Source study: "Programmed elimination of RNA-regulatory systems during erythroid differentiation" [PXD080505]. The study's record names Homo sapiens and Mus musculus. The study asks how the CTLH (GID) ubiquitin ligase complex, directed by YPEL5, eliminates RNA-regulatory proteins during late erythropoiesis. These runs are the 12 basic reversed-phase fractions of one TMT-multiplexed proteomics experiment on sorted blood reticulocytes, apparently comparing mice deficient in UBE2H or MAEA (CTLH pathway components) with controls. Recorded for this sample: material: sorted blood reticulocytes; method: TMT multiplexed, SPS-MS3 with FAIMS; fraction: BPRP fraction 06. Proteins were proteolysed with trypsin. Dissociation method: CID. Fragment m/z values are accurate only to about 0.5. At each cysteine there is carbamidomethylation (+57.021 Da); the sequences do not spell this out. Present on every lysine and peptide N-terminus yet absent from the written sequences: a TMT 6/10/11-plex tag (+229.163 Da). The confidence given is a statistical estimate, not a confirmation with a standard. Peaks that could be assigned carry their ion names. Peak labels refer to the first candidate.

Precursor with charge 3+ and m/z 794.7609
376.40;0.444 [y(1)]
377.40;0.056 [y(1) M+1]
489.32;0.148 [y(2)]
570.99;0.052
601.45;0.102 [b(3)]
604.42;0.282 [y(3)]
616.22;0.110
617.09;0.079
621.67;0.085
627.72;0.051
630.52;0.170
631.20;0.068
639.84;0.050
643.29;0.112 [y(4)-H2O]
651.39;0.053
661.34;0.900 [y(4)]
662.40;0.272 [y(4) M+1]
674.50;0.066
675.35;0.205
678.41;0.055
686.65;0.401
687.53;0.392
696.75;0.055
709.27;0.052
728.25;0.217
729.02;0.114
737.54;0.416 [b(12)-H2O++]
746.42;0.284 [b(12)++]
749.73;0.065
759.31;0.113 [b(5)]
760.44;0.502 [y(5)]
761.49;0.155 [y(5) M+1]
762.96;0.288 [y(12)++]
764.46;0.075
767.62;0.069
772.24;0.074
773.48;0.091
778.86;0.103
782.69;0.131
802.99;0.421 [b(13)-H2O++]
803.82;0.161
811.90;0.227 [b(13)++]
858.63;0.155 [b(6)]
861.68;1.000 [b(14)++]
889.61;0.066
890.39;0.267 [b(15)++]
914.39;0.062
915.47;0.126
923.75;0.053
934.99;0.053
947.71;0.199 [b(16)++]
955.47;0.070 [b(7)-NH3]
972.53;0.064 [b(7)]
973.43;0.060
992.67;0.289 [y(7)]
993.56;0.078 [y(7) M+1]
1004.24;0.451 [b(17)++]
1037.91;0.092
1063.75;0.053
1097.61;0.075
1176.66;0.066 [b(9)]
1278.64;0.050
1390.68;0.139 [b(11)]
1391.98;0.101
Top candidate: EELGTVNGM[+15.9949]TITMVGDLK
ID confidence: 98%
Calculated mass: 2381.2588 Da; Intensity explained: 66%; Observed mass: 2381.261 Da; Order not fixed by the main ion series: E1-L3, G4-T5, G8-M9, T10-I11